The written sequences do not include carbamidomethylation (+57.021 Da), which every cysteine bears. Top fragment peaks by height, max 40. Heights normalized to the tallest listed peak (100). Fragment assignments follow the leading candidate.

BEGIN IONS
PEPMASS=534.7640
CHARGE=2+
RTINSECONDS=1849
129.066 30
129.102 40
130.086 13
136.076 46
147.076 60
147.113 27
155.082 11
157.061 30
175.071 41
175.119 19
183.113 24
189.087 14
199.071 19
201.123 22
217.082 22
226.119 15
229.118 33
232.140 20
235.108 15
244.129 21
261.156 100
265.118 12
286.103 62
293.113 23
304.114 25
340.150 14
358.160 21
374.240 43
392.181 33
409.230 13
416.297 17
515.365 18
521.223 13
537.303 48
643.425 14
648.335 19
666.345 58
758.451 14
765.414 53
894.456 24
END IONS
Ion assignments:
  147.113 y1
  261.156 y2
  374.240 y3
  537.303 y4
  666.345 y5
  765.414 y6
  894.456 y7
  175.071 b2
  304.114 b3
  129.102 y1-H2O
  130.086 y1-NH3
  244.129 y2-NH3
  648.335 y5-H2O
  157.061 b2-H2O
  286.103 b3-H2O
  147.076 a2
  189.087 int(SE-CO)
  199.071 int(SE-H2O)
  201.123 int(EV-CO)
  217.082 int(SE)
  229.118 int(EV)
  265.118 int(EY-CO)
  293.113 int(EY)
  340.150 int(EVE-H2O)
  358.160 int(EVE)
  392.181 int(VEY)
  521.223 int(EVEY)
  136.076 immonium Y
Ranking:
1. SSEVEYINK, probability 99%
Mods: none
Formula: C46H73N11O18
Theoretical neutral mass: 1067.5135 Da
Cleavages seen: 7 of 8
Residues the ladder does not order: none

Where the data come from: The biological source of the sample is Homo sapiens. Proteolysis: trypsin. The experiment used HCD for fragmentation.